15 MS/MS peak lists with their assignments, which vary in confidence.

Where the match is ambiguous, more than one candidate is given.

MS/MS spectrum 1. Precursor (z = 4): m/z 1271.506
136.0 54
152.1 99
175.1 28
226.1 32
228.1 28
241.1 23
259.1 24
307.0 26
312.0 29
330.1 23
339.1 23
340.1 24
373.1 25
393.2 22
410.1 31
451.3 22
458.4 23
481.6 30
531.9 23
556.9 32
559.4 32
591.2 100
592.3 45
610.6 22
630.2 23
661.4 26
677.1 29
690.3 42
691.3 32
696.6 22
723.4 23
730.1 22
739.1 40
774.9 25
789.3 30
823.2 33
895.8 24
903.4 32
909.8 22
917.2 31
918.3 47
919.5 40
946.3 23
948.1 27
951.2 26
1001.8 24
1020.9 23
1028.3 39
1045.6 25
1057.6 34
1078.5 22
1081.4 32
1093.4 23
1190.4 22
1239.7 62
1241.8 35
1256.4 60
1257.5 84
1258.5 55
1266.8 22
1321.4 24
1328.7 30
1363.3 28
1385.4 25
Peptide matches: no peptide assigned

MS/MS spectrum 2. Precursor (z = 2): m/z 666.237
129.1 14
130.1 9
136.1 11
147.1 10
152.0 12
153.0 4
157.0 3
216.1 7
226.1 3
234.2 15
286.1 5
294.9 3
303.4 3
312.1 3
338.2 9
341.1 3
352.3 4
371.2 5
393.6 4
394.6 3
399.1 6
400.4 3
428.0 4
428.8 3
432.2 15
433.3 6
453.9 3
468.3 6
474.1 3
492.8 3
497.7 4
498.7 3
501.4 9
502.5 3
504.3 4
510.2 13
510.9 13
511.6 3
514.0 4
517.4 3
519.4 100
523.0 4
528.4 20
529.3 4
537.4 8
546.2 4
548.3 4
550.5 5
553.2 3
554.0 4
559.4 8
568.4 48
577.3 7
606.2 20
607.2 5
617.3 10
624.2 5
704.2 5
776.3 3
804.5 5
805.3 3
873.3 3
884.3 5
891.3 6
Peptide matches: not identified

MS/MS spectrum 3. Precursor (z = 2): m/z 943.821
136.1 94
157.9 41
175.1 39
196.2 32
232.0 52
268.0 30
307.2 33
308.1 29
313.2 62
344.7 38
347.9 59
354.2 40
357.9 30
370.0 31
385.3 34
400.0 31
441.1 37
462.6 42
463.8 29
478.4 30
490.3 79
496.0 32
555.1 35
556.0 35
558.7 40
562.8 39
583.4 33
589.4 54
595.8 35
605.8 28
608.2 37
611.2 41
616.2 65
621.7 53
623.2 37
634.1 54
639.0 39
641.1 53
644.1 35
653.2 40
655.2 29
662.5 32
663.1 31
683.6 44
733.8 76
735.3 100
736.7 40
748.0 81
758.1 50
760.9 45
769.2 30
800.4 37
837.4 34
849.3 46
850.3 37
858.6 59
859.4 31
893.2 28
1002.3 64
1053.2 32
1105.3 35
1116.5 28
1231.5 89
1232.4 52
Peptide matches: unassigned

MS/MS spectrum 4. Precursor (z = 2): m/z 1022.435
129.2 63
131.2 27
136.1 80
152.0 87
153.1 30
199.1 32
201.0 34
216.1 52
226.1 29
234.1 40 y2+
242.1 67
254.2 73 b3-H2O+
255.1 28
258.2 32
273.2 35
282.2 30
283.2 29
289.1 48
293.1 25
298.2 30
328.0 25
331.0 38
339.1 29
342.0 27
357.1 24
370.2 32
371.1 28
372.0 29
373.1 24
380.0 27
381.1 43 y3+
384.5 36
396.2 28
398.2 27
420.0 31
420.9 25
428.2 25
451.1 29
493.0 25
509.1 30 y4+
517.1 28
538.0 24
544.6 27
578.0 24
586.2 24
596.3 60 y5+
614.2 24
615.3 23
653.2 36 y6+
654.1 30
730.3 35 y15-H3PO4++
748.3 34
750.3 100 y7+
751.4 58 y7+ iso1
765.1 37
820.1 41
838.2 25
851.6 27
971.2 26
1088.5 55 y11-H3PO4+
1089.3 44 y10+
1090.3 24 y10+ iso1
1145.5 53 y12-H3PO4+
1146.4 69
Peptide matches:
#1 ASLQSGQEGPGDS[Phospho]PGSQFSK - probable
Modifications: phosphorylation on S13
Protein: Forkhead box protein O1 (Foxo1, Q9R1E0)

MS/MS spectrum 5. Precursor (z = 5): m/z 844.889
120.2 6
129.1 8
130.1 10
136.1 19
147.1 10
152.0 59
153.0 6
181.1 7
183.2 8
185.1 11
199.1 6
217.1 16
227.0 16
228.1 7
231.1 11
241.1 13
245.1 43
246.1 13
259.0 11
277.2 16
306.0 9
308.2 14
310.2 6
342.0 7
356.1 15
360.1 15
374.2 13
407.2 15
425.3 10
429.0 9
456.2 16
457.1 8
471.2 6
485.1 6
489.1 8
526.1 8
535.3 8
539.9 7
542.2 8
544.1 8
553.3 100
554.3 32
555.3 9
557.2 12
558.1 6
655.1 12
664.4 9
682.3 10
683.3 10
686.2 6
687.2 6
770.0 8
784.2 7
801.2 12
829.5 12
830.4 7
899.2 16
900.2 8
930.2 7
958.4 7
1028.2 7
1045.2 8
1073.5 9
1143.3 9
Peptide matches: no reliable match

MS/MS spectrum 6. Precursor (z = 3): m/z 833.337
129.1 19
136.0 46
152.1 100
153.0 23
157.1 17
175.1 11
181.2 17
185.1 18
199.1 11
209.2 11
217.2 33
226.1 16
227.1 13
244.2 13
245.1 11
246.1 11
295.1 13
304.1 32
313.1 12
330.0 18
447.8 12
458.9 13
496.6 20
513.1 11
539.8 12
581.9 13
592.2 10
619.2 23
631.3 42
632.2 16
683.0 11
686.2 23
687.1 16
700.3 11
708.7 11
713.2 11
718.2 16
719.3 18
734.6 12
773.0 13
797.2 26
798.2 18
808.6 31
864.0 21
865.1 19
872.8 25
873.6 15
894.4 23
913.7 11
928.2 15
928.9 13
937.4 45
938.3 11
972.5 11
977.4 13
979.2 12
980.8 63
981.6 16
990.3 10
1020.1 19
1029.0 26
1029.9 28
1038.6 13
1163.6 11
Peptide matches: no peptide assigned

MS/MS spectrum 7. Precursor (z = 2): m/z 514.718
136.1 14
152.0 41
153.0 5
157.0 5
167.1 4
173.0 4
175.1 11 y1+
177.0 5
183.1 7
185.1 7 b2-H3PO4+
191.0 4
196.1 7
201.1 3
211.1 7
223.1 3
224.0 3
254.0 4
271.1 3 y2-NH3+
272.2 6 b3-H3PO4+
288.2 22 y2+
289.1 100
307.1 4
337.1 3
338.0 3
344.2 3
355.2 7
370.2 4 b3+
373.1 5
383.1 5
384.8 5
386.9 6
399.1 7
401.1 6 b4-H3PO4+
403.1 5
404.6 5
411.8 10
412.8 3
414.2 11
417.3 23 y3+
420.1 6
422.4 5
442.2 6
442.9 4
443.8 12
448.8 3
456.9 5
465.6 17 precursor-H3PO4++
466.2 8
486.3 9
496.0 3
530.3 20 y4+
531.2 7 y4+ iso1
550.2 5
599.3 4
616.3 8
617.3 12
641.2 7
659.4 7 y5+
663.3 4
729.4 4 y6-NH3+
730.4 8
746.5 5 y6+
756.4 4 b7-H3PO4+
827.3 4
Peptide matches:
#1 S[Phospho]DSELELR - probable
#2 SDS[Phospho]ELELR - outside chance
Modifications: phosphorylation on S1
Protein: Phosphatidate phosphatase LPIN3 (Lpin3, Q99PI4)

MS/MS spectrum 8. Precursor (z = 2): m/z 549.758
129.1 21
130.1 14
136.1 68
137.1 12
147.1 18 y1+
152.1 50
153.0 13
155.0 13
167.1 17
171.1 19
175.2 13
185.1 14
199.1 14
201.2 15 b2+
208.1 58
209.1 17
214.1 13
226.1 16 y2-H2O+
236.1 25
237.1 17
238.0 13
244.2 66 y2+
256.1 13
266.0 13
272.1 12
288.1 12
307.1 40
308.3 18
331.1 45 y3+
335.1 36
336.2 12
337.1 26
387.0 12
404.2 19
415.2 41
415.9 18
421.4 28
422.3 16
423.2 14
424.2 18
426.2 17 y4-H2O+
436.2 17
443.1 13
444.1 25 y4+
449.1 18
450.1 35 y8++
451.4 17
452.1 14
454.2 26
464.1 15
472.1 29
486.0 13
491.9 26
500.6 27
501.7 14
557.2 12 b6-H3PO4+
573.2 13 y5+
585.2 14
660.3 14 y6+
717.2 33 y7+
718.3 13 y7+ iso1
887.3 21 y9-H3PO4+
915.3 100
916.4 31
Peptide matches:
#1 LST[Phospho]GSELSPK - favoured
#2 LS[Phospho]TGSELSPK - outside chance
Protein: MAP7 domain-containing protein 1 (Map7d1, A2AJI0)

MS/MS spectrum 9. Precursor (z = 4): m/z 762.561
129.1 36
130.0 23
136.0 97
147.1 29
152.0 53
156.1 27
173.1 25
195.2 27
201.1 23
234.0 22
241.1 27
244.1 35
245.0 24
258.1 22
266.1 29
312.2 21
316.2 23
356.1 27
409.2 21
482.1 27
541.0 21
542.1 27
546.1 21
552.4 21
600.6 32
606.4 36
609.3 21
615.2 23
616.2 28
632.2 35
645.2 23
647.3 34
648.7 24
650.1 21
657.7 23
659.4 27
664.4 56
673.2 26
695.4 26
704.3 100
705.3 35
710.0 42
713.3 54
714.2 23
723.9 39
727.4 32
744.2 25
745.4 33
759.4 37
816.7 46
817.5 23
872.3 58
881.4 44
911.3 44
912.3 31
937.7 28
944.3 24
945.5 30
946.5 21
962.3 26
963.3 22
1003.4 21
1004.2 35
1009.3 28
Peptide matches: no confident match

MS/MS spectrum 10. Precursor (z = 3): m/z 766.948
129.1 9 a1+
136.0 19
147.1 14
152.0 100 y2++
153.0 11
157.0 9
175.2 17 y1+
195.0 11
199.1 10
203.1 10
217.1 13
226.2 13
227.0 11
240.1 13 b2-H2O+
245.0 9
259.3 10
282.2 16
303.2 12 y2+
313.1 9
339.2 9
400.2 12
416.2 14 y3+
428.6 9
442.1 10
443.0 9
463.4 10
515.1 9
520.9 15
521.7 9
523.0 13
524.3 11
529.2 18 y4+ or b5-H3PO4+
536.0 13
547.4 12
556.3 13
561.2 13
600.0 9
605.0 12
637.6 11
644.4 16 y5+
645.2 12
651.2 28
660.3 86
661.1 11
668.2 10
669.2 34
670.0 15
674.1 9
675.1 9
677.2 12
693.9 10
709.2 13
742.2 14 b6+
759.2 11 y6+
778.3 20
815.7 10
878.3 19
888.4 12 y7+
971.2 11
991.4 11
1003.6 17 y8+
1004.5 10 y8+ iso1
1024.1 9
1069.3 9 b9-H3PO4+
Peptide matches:
#1 RTSS[Phospho]DDES[Phospho]EEDEDDLLQR - outside chance
#2 RTS[Phospho]SDDES[Phospho]EEDEDDLLQR - outside chance
#3 RT[Phospho]SSDDES[Phospho]EEDEDDLLQR - outside chance
#4 RT[Phospho]SS[Phospho]DDESEEDEDDLLQR - outside chance
Protein: U3 small nucleolar RNA-associated protein 18 homolog (Utp18, Q5SSI6)

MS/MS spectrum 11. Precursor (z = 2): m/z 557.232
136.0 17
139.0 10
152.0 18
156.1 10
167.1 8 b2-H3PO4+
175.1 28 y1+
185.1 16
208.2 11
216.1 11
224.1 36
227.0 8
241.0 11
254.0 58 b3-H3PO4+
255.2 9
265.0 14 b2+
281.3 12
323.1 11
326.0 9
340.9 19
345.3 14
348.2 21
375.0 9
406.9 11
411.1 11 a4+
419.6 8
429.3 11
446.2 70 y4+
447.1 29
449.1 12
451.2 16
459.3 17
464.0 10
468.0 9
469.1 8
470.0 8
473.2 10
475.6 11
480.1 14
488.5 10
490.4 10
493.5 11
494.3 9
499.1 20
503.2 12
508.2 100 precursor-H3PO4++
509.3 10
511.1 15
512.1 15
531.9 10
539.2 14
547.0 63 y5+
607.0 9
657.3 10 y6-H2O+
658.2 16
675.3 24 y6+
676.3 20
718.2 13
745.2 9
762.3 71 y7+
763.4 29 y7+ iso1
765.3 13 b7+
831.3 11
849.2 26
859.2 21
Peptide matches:
#1 S[Phospho]PSSQTPSSR - probable
#2 SPS[Phospho]SQTPSSR - outside chance
Modifications: phosphorylation on S1
Protein: Denticleless protein homolog (Dtl, Q3TLR7)

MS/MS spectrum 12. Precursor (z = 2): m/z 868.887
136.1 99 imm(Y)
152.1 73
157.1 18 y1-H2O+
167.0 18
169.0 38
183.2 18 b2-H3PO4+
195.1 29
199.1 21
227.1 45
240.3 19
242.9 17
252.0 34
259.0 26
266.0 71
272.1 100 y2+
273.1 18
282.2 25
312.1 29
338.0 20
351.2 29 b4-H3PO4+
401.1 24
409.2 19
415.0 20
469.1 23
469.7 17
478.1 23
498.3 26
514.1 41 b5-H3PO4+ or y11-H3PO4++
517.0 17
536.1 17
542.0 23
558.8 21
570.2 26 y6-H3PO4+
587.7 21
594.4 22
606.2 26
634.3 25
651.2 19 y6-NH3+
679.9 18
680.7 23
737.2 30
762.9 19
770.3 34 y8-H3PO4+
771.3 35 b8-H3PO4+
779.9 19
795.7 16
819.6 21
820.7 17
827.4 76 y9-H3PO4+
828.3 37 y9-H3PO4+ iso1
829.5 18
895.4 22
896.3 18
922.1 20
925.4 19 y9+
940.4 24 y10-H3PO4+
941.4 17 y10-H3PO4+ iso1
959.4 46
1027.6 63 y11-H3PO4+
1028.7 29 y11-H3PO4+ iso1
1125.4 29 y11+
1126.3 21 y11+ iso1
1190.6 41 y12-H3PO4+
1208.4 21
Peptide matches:
#1 LS[Phospho]PAYSLGSLTGAS[Phospho]PR - secure
Modifications: phosphorylation on S2 and phosphorylation on S14
Protein: Pleckstrin homology-like domain family B member 1 (Phldb1, Q6PDH0)

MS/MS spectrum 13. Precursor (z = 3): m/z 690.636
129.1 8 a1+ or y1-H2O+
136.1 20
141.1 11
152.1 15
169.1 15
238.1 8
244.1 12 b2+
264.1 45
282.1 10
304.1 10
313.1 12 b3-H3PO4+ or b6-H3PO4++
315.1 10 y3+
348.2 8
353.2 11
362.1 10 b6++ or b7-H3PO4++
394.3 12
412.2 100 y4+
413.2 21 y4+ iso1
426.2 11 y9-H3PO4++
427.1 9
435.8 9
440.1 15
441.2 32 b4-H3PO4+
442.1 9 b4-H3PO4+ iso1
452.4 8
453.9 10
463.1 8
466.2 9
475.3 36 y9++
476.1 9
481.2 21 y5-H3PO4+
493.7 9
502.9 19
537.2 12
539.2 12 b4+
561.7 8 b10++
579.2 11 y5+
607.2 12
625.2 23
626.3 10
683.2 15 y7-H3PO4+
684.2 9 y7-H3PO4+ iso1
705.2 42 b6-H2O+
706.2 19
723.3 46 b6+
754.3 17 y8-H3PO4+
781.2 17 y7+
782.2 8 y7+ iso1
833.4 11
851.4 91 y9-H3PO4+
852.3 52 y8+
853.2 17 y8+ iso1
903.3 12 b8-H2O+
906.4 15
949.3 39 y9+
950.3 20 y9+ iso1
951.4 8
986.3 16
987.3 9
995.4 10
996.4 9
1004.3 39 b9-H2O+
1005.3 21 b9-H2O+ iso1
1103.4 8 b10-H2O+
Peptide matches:
#1 RSS[Phospho]QPSPTTVPASDS[Phospho]PPAK - uncertain
#2 RSSQPS[Phospho]PTTVPASDS[Phospho]PPAK - outside chance
#3 RS[Phospho]SQPSPTTVPASDS[Phospho]PPAK - outside chance
Protein: MAP7 domain-containing protein 1 (Map7d1, A2AJI0)

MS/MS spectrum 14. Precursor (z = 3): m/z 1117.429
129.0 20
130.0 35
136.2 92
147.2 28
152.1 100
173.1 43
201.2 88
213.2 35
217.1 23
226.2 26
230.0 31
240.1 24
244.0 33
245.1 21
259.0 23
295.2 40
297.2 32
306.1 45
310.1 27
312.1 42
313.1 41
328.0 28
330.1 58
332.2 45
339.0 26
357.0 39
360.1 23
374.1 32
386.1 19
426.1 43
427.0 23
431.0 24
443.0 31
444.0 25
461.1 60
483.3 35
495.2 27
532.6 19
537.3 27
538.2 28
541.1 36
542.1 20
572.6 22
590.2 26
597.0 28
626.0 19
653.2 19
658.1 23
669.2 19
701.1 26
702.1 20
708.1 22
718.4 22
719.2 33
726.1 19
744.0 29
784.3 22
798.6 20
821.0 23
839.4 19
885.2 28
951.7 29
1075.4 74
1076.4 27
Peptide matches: unknown

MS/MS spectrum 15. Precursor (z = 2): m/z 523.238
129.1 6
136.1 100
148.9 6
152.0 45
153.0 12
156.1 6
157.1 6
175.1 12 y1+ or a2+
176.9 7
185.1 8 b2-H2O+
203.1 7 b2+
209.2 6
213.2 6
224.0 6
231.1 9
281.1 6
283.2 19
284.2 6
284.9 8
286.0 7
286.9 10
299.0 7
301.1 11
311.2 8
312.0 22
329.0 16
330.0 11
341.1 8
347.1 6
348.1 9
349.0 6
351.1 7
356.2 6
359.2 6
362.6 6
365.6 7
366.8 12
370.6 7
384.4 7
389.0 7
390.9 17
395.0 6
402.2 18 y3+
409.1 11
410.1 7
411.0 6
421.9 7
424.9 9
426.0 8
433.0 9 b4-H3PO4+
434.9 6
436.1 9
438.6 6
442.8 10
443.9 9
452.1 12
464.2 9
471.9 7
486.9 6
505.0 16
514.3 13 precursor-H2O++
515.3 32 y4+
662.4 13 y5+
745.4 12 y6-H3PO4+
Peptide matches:
#1 SDT[Phospho]FINLR - uncertain
#2 S[Phospho]DTFINLR - uncertain
Protein: Calpain-2 catalytic subunit (Capn2, O08529)

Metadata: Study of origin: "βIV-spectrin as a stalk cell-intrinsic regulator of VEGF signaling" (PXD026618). Sample organism: Mus musculus. Cell lysates in-gel digested with trypsin or in-solution digested with sequential TiO2/Fe-NTA phosphopeptide enrichment (n=3 per group); nanoLC-ESI-MS/MS positive mode on Orbitrap Fusion Lumos; Mascot/Scaffold search, Progenesis label-free quantification. Acquired on Orbitrap Fusion Lumos. Expect fragment mass errors of up to 0.5 m/z.